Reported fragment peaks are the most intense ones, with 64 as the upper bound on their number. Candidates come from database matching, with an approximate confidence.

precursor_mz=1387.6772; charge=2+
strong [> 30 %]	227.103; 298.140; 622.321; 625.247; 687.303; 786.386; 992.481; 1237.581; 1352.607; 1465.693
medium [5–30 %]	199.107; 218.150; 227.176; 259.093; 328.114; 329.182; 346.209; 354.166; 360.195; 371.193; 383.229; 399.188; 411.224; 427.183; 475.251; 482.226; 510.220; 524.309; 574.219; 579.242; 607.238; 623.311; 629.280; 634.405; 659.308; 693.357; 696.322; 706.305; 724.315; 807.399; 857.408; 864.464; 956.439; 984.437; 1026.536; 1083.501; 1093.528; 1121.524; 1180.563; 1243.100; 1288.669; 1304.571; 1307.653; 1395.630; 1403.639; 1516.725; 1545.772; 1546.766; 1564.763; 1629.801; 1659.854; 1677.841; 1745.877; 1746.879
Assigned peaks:
218.150	y2
346.209	y3
475.251	y4
622.321	y5
693.357	y6
807.399	y7
992.481	y9
1093.528	y10
1180.563	y11
1237.581	y12
1352.607	y13
1465.693	y14
1564.763	y15
1677.841	y16
227.176	b2
524.309	b5
329.182	y3-NH3
298.140	int(PEA)
328.114	int(PDD)
360.195	int(VM[+15.9949]L)
411.224	int(LPEA)
427.183	int(PDDV)
510.220	int(PEAPD)
574.219	int(PDDVM[+15.9949])
625.247	int(PEAPDD)
687.303	int(PDDVM[+15.9949]L)
Top hit: ILPEAPDDVM[+15.9949]LVLDGSTGQNAFEQAK
P(correct): 99%
Calculated monoisotopic mass: 2773.3480 Da | Precursor mass error: -2.9 ppm | Source protein: Signal recognition particle receptor FtsY (ftsY, A0A2A6EEZ0) | Position in protein: 229-254 | Organism: Prevotella intermedia | Order not shown by the fragments: P3-A5, P6-M10, G18-Q19, A25-K26
Probably co-isolated: NMVTGAAQMDGAILVC[+57.0215]AATDGPMPQTR (2+), giving y12 1304.571, y13 1403.639, y14 1516.725, y15 1629.801

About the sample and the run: Taxonomy: Prevotella intermedia ATCC 25611 = DSM 20706. Anaerobic culture 24 h; membrane, vesicle and culture fluid fractions; partial TFMS deglycosylation; SDS-PAGE into 12 gel segments, in-gel trypsin digestion; nanoLC-MS/MS on Orbitrap Fusion Lumos with FAIMS (-25/-45 V), HCD and targeted CID. The sample: strain: ATCC 25611; medium: brain-heart infusion and tryptic soy broth with hemin, vitamin K and cysteine; time: 24 h growth. The digestion used trypsin. MS/MS acquired on Orbitrap Fusion Lumos.